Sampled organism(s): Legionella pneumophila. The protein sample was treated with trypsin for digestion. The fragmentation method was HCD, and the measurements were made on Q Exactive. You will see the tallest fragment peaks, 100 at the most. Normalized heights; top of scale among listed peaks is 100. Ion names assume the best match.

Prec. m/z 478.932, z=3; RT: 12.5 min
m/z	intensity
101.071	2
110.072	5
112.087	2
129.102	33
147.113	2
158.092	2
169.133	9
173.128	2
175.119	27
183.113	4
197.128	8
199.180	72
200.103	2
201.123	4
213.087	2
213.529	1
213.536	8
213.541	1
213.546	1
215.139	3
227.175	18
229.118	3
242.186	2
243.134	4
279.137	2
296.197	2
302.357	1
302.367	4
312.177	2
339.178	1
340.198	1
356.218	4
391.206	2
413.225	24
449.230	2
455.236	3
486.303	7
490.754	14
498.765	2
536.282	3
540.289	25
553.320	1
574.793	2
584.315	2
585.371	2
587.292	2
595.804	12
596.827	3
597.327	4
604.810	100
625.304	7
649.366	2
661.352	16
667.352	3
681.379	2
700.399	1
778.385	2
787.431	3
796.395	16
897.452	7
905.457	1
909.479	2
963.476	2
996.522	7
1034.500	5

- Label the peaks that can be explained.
  101.071 (imm Q), 110.072 (imm H), 112.087 (imm R-17), 158.092 (y1-17), 175.119 (y1), 199.180 (a2), 200.103 (int AQ), 201.123 (int EV-28), 213.087 (int PD), 215.139 (int IE-28), 227.175 (b2), 229.118 (int EV), 243.134 (int IE), 312.177 (y2), 356.218 (b3), 391.206 (y6^2), 413.225 (y3), 455.236 (y7^2), 490.754 (y8^2), 540.289 (y9^2), 595.804 (y10-18^2), 604.810 (y10^2), 625.304 (y5), 661.352 (y11^2), 963.476 (y8-17)

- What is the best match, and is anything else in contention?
  LIEVAQRPDTHR (firm)

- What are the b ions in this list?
  b2 and b3.

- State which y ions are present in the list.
  y1, y2, y3, y5, y6, y7, y8, y9, y10 and y11.

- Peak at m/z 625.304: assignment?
  m/z 625.304 is identified as y5, representing the last 5 residues (PDTHR), charge 1+.